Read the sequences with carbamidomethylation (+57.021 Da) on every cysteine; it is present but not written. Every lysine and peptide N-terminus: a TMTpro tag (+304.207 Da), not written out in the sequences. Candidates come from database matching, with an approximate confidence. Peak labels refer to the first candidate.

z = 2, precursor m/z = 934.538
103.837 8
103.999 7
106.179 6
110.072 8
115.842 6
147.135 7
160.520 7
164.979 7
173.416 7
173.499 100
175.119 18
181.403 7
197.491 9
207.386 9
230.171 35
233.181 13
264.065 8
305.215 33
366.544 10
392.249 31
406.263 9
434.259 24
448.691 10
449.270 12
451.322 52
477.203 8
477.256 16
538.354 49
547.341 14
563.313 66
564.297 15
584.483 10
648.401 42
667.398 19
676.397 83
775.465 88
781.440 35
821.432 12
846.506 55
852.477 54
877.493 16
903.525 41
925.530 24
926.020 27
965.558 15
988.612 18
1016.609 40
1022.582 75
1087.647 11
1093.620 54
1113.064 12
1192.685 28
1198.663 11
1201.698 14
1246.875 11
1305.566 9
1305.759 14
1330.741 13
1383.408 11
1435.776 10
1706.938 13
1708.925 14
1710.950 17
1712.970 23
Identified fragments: 451.322 y1 +K, 538.354 y2 +S, 667.398 y3 +E, 781.440 y4 +N, 852.477 y5 +A, 965.558 y6 +I, 1022.582 y7 +G, 1093.620 y8 +A, 1192.685 y9 +V, 392.249 b1 +S, 449.270 b2 +G, 563.313 b3 +N, 676.397 b4 +I, 775.465 b5 +V, 846.506 b6 +A, 903.525 b7 +G, 1016.609 b8 +I, 1087.647 b9 +A, 1201.698 b10 +N, 1330.741 b11 +E, 648.401 a4, 988.612 a8, 925.530 precursor-H2O++, 305.215 intact tag
Putative peptide: SGNIVAGIANESK (99%)
Modified residues: only the fixed ones
Bonds covered: 12 of 12
Protein: GMP synthase [glutamine-hydrolyzing] (Gmps, Q3THK7)
Protein positions: 170-182
Taxon: Mus musculus
Observed mass: 1867.061 Da

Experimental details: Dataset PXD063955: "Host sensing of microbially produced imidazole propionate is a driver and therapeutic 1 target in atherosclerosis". Sample: Mus musculus. The peptides result from digestion with trypsin. The instrument was Orbitrap Fusion, and the fragmentation method was HCD.